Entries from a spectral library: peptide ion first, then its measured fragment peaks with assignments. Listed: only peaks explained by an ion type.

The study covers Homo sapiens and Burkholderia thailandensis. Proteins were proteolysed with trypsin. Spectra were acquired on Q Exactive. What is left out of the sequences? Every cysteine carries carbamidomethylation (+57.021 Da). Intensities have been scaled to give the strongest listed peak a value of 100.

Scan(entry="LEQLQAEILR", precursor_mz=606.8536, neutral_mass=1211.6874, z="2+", mass_to_charge=[101.071, 102.055, 175.119, 215.139, 242.151, 243.134, 288.202, 353.181, 371.192, 401.287, 476.781, 530.326, 598.336, 601.367, 712.399, 729.426, 842.514, 953.542, 970.569], y=[64, 17, 56, 77, 16, 57, 15, 20, 57, 24, 38, 32, 31, 71, 15, 100, 74, 20, 69], ion=["immonium Q", "immonium E", "y1", "a2", "internal QL", "b2", "y2", "b3-H2O", "b3", "y3", "y8-H2O^2+", "y4", "precursor-NH3^2+", "y5", "y6-NH3", "y6", "y7", "y8-NH3", "y8"])
Certainty: firm, 99%

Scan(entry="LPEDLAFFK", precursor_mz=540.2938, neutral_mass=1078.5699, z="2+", mass_to_charge=[120.081, 129.103, 130.086, 147.113, 183.149, 185.128, 199.108, 211.144, 227.103, 276.171, 294.181, 300.155, 342.129, 427.219, 441.251, 447.225, 455.215, 474.744, 483.750, 512.288, 526.250, 625.373, 673.321, 740.398, 851.430, 869.441, 966.495], y=[24, 15, 11, 17, 17, 2, 14, 14, 14, 3, 17, 5, 15, 3, 10, 3, 7, 3, 100, 8, 7, 9, 8, 23, 3, 32, 21], ion=["immonium F", "y1-H2O", "y1-NH3", "y1", "a2", "internal LA", "internal PE-CO", "b2", "internal PE", "y2-H2O", "y2", "internal DLA", "internal PED", "a4", "y3", "internal DLAF", "b4", "y8-H2O^2+", "y8^2+", "y4", "internal PEDLA", "y5", "internal PEDLAF", "y6", "y7-H2O", "y7", "y8"])
Certainty: firm, 99%

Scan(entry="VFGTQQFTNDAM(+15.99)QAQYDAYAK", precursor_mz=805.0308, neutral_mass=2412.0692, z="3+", mass_to_charge=[101.071, 120.081, 129.102, 130.086, 136.076, 147.113, 200.103, 218.150, 219.149, 247.144, 276.102, 304.165, 331.126, 347.138, 350.134, 381.213, 452.250, 478.194, 520.245, 533.274, 567.280, 602.769, 661.336, 730.341, 841.377, 858.400, 929.437, 1040.473, 1057.497, 1204.530], y=[48, 87, 32, 22, 30, 40, 19, 67, 87, 47, 34, 19, 21, 20, 22, 45, 48, 25, 21, 19, 42, 18, 32, 81, 42, 83, 100, 33, 45, 18], ion=["immonium Q", "immonium F", "y1-H2O", "y1-NH3", "immonium Y", "y1", "internal QA", "y2", "a2", "b2", "internal M(+15.99)Q", "b3", "internal TND", "internal AM(+15.99)Q", "internal YDA", "y3", "y4", "internal FTND", "y9-H2O^2+", "b5", "y5", "y10^2+", "b6", "y6", "y7-NH3", "y7", "y8", "y9-NH3", "y9", "y10"])
Certainty: firm, 99%